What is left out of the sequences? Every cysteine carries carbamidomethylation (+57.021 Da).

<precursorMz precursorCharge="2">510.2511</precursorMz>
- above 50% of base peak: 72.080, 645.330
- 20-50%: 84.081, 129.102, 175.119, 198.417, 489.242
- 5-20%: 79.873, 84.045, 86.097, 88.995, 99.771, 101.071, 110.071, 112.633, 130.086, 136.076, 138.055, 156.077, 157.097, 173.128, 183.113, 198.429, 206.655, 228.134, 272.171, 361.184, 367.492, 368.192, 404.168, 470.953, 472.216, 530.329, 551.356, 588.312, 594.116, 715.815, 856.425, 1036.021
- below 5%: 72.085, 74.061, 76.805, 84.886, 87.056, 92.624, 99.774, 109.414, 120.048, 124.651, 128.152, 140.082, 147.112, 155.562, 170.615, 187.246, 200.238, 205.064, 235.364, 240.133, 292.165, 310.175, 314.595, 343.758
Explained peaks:
y1	175.119
y3	361.184
y4	489.242
y5	588.312
y6	645.330
b2	157.097
b3	228.134
y4-NH3	472.216
y9-CH4SO	856.425
b5-CH4SO	368.192
a2	129.102
internal-M[Oxidation]G	205.064
immonium V	72.080
immonium E-H2O	84.045
immonium Q	101.071
Interpretation: VGAM[Oxidation]GVQGER
Assignment confidence: 0.99
Close rivals: -
PTMs: oxidation on M4; Molecular formula: C40H70N14O15S; Theoretical neutral mass: 1018.4866 Da; Share of listed intensity explained: 52%; Cleavages seen: 7 of 9; Source protein: Fibrillar collagen NC1 domain-containing protein (G4VFE1); Protein positions: 55-64; Species: Schistosoma mansoni; Observed mass: 1018.488 Da; Order not shown by the fragments: V1-G2, G8-E9

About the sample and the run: Sample: Schistosoma mansoni. Experimental condition: material: esophageal fragment; time: adult, 45 days after mouse infection. Protease used: trypsin.